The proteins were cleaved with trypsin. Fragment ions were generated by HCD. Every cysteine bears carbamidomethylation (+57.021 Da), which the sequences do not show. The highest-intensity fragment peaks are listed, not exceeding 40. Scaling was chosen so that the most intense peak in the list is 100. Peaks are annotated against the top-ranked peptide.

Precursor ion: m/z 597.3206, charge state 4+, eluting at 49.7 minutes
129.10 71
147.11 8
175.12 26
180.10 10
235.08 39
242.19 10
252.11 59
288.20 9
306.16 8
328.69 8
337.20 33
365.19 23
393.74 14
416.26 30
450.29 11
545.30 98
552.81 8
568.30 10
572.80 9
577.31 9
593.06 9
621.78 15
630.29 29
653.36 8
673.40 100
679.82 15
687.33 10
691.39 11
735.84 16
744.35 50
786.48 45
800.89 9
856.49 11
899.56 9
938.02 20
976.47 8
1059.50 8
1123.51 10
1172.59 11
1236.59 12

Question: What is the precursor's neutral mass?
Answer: 2385.253 Da, found by subtracting 1.00728 from the m/z and multiplying the difference by 4.

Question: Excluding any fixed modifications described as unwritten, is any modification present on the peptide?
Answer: Yes. Present: oxidation on M4.

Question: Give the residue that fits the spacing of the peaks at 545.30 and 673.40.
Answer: The step is 128.10; lysine (K) has residue mass 128.09 and matches it.

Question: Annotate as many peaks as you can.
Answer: 175.12 = y1; 288.20 = y2; 416.26 = y3; 545.30 = y4; 673.40 = y5; 337.20 = y5(2+); 786.48 = y6; 393.74 = y6(2+); 899.56 = y7; 450.29 = y7(2+); 856.49 = y14(2+); 938.02 = y15(2+); 252.11 = b2; 365.19 = b3; 630.29 = b10(2+); 679.82 = b11(2+); 744.35 = b12(2+); 800.89 = b13(2+); 328.69 = y5-NH3(2+); 235.08 = b2-NH3; 621.78 = b10-NH3(2+); 735.84 = b12-NH3(2+); 593.06 = parent-NH3(4+); 242.19 = internal LK

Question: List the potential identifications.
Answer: NHLM[Oxidation]YAVREEVEILKEQIR - 0.99

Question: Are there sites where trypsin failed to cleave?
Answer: Yes, 2: after R8 and K15.